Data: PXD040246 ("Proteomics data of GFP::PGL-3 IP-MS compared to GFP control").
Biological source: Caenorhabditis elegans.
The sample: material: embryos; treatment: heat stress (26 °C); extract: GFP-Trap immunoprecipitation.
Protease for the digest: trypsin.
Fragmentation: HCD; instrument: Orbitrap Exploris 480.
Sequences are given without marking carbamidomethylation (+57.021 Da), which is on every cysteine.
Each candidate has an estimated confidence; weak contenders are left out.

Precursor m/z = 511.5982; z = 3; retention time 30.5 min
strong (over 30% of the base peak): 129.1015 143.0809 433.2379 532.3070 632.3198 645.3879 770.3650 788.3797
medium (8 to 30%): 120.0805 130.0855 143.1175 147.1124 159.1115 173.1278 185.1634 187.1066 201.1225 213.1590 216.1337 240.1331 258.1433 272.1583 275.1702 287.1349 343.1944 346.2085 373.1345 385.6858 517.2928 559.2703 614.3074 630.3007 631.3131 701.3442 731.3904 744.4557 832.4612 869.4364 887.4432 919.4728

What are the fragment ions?
y1 +K (147.1124), y5 (517.2928), y6 +D (632.3198), y7 +V (731.3904), y9 +ST (919.4728), b2 +AA (143.0809), b4 +SL (343.1944), b7 +AAE (614.3074), b8 +S (701.3442), y1-H2O (129.1015), y1-NH3 (130.0855), internal-ASL (272.1583), internal-DGEA (373.1345)

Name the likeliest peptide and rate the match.
AASLAAESTVDGEAIK
Certainty: secure

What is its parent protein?
Tetratricopeptide SHNi-TPR domain-containing protein (nasp-2, O17687), residues 357 to 372.

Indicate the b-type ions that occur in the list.
b2, b4, b7 and b8.

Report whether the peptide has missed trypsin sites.
None present.